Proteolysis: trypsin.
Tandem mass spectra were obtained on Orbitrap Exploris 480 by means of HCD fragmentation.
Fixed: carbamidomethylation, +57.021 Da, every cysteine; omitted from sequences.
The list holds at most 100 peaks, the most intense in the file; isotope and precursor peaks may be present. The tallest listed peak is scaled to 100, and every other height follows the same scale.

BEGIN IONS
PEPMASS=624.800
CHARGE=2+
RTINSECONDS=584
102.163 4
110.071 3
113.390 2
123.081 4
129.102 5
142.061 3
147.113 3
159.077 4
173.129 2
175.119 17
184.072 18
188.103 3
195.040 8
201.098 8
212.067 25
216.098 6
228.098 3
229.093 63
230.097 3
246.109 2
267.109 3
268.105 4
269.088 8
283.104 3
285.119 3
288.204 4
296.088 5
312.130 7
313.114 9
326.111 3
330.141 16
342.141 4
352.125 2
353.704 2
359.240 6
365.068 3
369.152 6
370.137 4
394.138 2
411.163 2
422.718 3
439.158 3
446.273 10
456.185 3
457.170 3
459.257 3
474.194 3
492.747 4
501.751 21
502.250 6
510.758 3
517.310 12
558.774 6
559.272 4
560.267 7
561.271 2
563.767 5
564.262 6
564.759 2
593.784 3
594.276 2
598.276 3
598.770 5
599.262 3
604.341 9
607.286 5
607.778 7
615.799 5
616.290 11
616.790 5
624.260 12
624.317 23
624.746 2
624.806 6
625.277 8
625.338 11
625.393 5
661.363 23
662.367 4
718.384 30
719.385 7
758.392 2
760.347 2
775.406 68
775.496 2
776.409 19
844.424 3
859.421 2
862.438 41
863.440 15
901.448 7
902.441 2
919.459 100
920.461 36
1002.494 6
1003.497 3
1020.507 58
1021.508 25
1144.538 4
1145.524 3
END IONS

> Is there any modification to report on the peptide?
No.

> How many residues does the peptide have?
A total of 14 residues.

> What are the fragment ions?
[(175.119, "y1 +R"), (288.204, "y2 +L"), (359.240, "y3 +A"), (446.273, "y4 +S"), (517.310, "y5 +A"), (604.341, "y6 +S"), (661.363, "y7 +G"), (718.384, "y8 +G"), (775.406, "y9 +G"), (862.438, "y10 +S"), (919.459, "y11 +G"), (1020.507, "y12 +T"), (510.758, "y12^2"), (229.093, "b2 +NN"), (330.141, "b3 +T"), (474.194, "b5 +GS"), (844.424, "y10-H2O"), (422.718, "y10-H2O^2"), (901.448, "y11-H2O"), (1002.494, "y12-H2O"), (501.751, "y12-H2O^2"), (558.774, "y13-H2O^2"), (212.067, "b2-NH3"), (312.130, "b3-H2O"), (313.114, "b3-NH3"), (369.152, "b4-H2O"), (370.137, "b4-NH3"), (456.185, "b5-H2O"), (457.170, "b5-NH3"), (201.098, "a2"), (615.799, "prec-H2O^2"), (616.290, "prec-NH3^2"), (159.077, "int(TG)"), (188.103, "int(NT-CO)"), (216.098, "int(NT)"), (228.098, "int(TGS-H2O)"), (246.109, "int(TGS)"), (230.097, "b2 M+1"), (502.250, "y12-H2O^2 M+1"), (559.272, "y13-H2O^2 M+1"), (616.790, "prec-NH3^2 M+1"), (662.367, "y7 M+1"), (719.385, "y8 M+1"), (776.409, "y9 M+1"), (863.440, "y10 M+1"), (920.461, "y11 M+1"), (1003.497, "y12-H2O M+1"), (1021.508, "y12 M+1")]

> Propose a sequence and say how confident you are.
NNTGSGGGSASALR [0.99]

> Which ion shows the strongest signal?
m/z 919.459 is y11: the last 11 residues (GSGGGSASALR), charge 1+.

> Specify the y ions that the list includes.
y1, y2, y3, y4, y5, y6, y7, y8, y9, y10, y11 and y12.